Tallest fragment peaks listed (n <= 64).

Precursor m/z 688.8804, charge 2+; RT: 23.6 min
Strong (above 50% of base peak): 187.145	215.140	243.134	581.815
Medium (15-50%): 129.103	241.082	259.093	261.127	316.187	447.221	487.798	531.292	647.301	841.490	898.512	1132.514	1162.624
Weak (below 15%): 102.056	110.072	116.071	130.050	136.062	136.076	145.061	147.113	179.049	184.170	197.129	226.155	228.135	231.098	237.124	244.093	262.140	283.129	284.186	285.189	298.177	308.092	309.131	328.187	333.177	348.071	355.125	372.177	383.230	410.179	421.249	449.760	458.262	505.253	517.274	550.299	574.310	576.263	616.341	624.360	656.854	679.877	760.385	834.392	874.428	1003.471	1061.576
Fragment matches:
b2 215.140
a2 187.145
y10 2+ 581.815
y8 898.512
y10 1162.624
y7 841.490
y9 2+ 531.292
b3 316.187
b3-H2O 298.177
y8 2+ 449.760
y9 1061.576
imm Y 136.076
y4 517.274
b2-H2O 197.129
y1-H2O 130.050
imm E 102.056
y5 616.341
precursor-H2O 2+ 679.877
y7 2+ 421.249
y2-H2O 244.093
int(PK) 226.155
Ranking:
1. TITYGPKVVRNE (99%)
Mods: none
Chemical formula: C61H101N17O19
Monoisotopic mass: 1375.7460 Da
Bonds covered: 6 of 11
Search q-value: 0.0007
From protein: Fatty acid-binding protein, liver (Fabp1, P12710)
Location: 51-62
Precursor neutral mass: 1375.746 Da
Stretches of unproven order: T1-I2, P6-K7, V9-E12

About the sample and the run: Taxonomy: Mus musculus. No protease was added before measurement. The peptide ions were fragmented by HCD.